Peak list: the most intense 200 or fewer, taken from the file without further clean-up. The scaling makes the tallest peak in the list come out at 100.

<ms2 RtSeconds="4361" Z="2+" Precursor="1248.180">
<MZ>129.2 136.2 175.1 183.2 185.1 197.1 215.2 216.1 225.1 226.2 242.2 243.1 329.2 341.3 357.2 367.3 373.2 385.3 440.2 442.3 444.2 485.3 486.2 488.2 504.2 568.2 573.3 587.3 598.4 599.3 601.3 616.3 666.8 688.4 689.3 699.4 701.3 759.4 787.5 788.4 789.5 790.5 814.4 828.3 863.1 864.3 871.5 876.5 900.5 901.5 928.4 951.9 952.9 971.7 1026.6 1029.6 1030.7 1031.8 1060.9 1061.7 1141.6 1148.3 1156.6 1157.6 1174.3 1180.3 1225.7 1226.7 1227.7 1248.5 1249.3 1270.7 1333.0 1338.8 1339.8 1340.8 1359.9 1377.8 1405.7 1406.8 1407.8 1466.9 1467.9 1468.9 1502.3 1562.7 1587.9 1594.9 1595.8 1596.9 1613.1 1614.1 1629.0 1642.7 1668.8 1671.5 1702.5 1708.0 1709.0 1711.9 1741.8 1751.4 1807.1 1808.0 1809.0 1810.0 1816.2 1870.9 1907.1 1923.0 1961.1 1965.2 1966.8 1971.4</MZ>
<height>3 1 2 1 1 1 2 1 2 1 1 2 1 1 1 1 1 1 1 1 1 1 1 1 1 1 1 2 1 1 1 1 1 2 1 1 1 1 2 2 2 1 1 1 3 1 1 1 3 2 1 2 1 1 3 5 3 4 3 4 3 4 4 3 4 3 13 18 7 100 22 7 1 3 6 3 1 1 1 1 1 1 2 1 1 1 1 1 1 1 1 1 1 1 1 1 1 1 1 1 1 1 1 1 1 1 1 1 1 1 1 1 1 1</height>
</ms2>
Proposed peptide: SLKDEDVLQ(+0.98)KLPVGTTATLYFR, fair
Observed mass: 2494.345 Da
Marked peaks: y1+ = 175.1 | y3+ = 485.3 | y4+ = 598.4 | y5+ = 699.4 | y7+ = 871.5 | y11+ = 1225.7 | y12+ = 1338.8 | y18++ = 1026.6 | y20++ = 1148.3 | b3+ = 329.2 | b4+ = 444.2 | b5+ = 573.3 | b6+ = 688.4 | b7+ = 787.5 | b8+ = 900.5 | b11+ = 1270.7 | y14-H2O++ = 789.5 | b2-H2O+ = 183.2 | b16-H2O+ = 1708.0 | a7+ = 759.4 | a12+ = 1339.8 | immonium Y = 136.2 | b6+ isotope = 689.3 | b8+ isotope = 901.5 | b16-H2O+ isotope = 1709.0

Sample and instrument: Species: Mus musculus. Conditions of this sample: strain: TX1072 female embryonic stem cell line or derived clone; material: embryonic stem cell nuclear extract; extract: anti-FLAG immunoprecipitation, on-bead digest. The protease here was trypsin. These are HCD spectra acquired on Orbitrap Fusion. Fragments were measured at unit resolution, so match them within 0.5 m/z.